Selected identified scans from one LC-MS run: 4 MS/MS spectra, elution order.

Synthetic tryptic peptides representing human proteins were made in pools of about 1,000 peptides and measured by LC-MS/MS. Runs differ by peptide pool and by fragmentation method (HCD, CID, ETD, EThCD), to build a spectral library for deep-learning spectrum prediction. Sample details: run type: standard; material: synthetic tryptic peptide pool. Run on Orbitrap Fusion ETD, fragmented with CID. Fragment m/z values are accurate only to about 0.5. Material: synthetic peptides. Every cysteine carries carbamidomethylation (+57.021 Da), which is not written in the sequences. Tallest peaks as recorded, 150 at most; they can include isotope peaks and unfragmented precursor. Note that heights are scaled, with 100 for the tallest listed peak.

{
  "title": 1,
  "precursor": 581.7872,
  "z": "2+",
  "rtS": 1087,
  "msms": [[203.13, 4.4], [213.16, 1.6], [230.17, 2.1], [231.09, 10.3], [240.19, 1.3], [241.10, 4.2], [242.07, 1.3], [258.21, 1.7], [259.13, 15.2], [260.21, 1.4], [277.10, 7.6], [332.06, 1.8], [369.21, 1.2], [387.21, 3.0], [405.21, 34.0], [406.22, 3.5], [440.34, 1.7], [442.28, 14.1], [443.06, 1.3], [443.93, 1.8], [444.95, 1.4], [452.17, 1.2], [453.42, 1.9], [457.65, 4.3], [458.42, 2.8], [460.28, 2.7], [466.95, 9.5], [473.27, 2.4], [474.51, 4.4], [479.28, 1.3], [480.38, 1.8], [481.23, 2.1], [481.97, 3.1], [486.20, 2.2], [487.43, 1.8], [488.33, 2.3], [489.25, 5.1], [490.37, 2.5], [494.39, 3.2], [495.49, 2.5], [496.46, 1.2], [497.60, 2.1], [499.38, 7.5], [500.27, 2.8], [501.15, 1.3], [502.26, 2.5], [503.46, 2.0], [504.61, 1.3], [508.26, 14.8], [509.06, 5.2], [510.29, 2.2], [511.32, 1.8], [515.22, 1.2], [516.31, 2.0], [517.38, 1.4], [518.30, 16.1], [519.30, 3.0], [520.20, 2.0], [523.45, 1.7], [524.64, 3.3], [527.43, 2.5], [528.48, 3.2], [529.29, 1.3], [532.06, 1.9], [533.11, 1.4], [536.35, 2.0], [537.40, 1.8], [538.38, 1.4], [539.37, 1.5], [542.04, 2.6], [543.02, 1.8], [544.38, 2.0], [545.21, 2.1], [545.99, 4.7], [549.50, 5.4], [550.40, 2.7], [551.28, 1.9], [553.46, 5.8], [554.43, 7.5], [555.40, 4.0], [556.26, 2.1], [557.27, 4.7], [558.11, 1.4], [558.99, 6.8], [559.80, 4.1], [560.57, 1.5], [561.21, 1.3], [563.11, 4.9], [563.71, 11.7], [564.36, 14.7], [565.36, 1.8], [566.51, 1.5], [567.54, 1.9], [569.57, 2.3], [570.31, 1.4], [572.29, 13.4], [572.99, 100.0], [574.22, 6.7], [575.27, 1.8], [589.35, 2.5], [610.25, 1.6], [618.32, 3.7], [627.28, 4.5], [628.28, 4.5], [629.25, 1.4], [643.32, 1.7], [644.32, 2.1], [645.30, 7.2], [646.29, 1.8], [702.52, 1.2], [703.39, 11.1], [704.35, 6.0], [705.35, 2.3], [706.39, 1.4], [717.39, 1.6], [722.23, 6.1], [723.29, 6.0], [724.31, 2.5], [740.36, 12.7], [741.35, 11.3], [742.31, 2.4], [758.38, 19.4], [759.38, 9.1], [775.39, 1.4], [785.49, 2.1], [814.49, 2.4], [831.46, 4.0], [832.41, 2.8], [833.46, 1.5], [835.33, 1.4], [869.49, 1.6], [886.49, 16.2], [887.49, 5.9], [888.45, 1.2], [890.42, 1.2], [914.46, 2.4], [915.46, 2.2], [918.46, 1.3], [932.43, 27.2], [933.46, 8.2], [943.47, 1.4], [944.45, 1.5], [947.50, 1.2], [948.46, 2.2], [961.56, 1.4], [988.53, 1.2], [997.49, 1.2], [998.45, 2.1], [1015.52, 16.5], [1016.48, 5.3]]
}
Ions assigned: 277.10 (y2), 405.21 (y3), 518.30 (y4), 589.35 (y5), 703.39 (y6), 831.46 (y7), 932.43 (y8), 466.95 (y8(2+)), 231.09 (b2), 460.28 (b4), 645.30 (b6), 758.38 (b7), 886.49 (b8), 1015.52 (b9), 508.26 (b9(2+)), 259.13 (y2-18), 387.21 (y3-18), 572.29 (y5-17), 914.46 (y8-18), 442.28 (b4-18), 557.27 (b5-17), 627.28 (b6-18), 628.28 (b6-17), 740.36 (b7-18), 998.45 (b9-17), 203.13 (a2), 572.99 (parent-18(2+)), 406.22 (y3 13C), 519.30 (y4 13C), 558.11 (b5-17 13C), 629.25 (b6-17 13C), 646.29 (b6 13C), 704.35 (y6 13C), 759.38 (b7 13C), 887.49 (b8 13C), 933.46 (y8 13C), 1016.48 (b9 13C)
Hits:
  TETQNALKEE (prob. 0.99)
Molecular formula: C47H79N13O21

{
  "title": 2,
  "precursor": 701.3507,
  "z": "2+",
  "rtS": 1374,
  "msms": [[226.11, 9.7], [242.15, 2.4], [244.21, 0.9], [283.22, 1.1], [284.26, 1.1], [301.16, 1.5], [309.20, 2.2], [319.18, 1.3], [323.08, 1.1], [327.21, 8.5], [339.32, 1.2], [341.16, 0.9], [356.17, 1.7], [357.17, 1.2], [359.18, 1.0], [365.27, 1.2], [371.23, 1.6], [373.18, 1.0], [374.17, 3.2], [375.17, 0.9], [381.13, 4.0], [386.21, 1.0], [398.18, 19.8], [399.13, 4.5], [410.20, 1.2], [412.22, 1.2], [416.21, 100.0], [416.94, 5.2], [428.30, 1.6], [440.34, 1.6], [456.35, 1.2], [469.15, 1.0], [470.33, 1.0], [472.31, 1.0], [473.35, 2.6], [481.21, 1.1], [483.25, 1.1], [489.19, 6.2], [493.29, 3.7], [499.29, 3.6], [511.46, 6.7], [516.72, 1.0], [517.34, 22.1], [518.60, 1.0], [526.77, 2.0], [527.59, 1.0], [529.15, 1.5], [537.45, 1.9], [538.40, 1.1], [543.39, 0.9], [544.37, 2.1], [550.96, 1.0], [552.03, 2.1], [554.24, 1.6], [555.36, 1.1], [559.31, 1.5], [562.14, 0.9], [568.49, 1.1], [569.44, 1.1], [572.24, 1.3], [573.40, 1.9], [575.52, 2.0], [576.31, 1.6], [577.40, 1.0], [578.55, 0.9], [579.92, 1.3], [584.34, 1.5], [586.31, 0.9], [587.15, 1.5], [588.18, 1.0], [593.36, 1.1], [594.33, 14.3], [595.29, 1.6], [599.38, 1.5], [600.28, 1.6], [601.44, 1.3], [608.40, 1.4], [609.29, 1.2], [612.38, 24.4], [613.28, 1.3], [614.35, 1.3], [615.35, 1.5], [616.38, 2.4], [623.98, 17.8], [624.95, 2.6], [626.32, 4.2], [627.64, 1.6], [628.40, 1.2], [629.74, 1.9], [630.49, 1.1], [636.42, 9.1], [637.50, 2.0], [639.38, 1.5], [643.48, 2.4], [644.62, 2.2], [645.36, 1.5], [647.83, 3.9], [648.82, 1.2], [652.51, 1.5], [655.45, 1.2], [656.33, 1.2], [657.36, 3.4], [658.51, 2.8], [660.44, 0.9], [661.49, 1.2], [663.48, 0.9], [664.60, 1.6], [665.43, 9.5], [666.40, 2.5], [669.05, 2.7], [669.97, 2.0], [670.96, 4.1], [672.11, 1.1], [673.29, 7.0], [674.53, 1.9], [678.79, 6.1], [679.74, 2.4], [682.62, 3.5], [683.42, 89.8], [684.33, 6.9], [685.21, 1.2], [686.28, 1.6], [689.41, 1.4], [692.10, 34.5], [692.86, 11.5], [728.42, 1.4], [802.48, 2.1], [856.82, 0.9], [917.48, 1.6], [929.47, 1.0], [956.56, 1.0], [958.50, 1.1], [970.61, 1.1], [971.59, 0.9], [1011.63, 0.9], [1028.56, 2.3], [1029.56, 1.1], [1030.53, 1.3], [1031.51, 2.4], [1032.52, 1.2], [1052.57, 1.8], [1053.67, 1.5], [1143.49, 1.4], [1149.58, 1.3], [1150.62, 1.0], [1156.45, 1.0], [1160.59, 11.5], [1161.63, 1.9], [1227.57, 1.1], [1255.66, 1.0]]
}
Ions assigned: 374.17 (y3), 473.35 (y4), 544.37 (y5), 673.29 (y6), 802.48 (y7), 1031.51 (y9), 1160.59 (y10), 242.15 (b2), 1028.56 (b9), 692.10 (parent-18(2+)), 375.17 (y3 13C), 1029.56 (b9 13C), 1032.52 (y9 13C), 1161.63 (y10 13C)
Hits:
  IQENDEEAVQVK (prob. 0.90)
Molecular formula: C58H96N16O24

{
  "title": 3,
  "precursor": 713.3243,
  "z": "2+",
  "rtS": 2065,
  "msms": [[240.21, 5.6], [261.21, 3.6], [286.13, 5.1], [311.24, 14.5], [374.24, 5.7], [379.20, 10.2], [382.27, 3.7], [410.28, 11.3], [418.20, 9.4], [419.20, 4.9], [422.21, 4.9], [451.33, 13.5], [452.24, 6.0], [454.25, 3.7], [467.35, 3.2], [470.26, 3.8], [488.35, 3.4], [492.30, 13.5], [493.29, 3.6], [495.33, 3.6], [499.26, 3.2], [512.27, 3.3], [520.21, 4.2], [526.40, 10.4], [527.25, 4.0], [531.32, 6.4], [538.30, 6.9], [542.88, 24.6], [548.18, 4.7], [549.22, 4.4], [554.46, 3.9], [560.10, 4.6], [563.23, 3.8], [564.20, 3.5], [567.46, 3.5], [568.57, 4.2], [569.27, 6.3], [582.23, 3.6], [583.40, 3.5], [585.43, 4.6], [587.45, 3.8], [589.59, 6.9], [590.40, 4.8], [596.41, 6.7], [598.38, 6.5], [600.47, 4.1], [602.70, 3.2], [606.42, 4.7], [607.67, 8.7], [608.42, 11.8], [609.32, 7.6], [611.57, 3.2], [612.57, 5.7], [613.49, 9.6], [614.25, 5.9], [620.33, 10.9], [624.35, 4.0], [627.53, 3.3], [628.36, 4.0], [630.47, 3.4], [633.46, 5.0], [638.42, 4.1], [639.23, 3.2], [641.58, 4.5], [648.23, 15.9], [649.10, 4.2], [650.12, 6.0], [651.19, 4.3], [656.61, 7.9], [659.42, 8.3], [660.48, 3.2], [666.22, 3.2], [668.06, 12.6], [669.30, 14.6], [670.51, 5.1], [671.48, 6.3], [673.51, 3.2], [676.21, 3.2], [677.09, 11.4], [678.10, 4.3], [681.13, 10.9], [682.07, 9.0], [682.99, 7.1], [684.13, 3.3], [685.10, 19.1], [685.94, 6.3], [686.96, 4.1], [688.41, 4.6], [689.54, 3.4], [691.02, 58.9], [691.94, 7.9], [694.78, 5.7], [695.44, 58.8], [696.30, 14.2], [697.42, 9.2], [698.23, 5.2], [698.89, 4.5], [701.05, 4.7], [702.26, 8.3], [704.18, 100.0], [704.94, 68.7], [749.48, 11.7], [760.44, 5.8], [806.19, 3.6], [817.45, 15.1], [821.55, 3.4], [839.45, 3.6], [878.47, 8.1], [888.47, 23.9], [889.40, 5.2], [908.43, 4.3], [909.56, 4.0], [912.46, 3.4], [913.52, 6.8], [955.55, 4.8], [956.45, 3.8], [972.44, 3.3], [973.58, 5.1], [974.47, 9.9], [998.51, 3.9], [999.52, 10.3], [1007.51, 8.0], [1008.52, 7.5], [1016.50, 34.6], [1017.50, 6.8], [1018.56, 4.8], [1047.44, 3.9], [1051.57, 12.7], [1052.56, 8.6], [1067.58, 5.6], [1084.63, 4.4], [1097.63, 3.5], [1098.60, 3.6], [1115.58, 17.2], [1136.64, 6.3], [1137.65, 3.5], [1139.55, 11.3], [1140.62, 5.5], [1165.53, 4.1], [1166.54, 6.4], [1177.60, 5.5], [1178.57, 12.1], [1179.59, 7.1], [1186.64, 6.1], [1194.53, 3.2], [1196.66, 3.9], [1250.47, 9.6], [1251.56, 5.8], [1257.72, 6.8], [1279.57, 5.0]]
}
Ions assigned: 379.20 (y3), 492.30 (y4), 620.33 (y5), 749.48 (y6), 878.47 (y7), 1007.51 (y8), 548.18 (b4), 677.09 (b5), 806.19 (b6), 1047.44 (b8), 1194.53 (b9), 520.21 (a4), 704.18 (parent-18(2+)), 493.29 (y4 13C), 678.10 (b5 13C)
Hits:
  CEEEEEKIFGR (prob. 0.99)
Molecular formula: C59H92N16O23S

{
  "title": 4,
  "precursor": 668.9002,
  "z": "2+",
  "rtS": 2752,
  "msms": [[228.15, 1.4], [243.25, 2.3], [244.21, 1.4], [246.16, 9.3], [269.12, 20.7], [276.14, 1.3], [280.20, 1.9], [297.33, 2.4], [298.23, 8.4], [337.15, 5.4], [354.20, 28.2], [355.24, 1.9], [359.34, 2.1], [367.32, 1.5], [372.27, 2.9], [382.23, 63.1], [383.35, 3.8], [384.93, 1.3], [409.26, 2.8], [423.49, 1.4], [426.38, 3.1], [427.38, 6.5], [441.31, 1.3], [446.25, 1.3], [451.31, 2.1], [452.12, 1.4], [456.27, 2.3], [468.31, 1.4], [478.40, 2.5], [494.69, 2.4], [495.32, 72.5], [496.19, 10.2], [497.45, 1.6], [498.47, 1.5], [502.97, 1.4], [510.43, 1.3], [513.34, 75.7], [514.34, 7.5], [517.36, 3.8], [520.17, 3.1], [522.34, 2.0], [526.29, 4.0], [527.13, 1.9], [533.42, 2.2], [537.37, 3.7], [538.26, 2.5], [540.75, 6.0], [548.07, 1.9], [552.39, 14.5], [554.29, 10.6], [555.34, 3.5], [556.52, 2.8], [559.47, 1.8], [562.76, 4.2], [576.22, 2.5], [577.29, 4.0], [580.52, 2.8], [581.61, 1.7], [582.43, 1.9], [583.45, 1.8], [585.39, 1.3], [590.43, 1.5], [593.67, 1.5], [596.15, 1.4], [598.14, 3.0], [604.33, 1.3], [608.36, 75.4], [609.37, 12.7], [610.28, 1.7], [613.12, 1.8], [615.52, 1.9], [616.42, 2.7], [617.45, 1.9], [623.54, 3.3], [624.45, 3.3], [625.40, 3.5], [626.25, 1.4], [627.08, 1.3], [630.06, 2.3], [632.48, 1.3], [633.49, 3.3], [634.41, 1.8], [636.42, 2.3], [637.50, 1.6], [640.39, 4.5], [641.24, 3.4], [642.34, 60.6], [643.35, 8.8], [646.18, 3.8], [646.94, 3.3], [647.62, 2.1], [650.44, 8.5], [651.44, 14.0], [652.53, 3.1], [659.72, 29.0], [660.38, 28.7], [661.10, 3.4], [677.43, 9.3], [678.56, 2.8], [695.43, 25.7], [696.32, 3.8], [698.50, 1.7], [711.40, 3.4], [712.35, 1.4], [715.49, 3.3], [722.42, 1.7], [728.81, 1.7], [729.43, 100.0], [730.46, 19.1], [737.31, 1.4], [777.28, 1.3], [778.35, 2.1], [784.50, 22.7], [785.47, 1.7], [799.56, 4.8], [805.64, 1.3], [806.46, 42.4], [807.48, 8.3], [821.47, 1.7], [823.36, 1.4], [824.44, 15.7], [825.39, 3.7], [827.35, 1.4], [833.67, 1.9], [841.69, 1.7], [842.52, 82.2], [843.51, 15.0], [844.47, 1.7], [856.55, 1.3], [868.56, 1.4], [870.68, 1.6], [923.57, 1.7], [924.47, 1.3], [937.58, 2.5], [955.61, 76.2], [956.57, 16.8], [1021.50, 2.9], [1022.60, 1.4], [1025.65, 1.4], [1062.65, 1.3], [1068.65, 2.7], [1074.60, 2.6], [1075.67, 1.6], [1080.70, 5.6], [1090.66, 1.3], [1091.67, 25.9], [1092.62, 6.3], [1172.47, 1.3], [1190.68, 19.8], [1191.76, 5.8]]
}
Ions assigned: 246.16 (y2), 359.34 (y3), 513.34 (y5), 642.34 (y6), 729.43 (y7), 842.52 (y8), 955.61 (y9), 1068.65 (y10), 269.12 (b3), 382.23 (b4), 495.32 (b5), 608.36 (b6), 695.43 (b7), 824.44 (b8), 1091.67 (b11), 1190.68 (b12), 625.40 (y6-17), 711.40 (y7-18), 937.58 (y9-18), 677.43 (b7-18), 806.46 (b8-18), 1074.60 (b11-17), 354.20 (a4), 659.72 (parent-18(2+)), 383.35 (b4 13C), 496.19 (b5 13C), 514.34 (y5 13C), 609.37 (b6 13C), 626.25 (y6-17 13C), 643.35 (y6 13C), 678.56 (b7-18 13C), 696.32 (b7 13C), 712.35 (y7-18 13C), 730.46 (y7 13C), 825.39 (b8 13C), 843.51 (y8 13C), 956.57 (y9 13C), 1075.67 (b11-17 13C), 1092.62 (b11 13C), 1191.76 (b12 13C)
Hits:
  (+26)-AGNILLSEPGLVK (prob. 0.85)
  another sequence or form (prob. 0.15)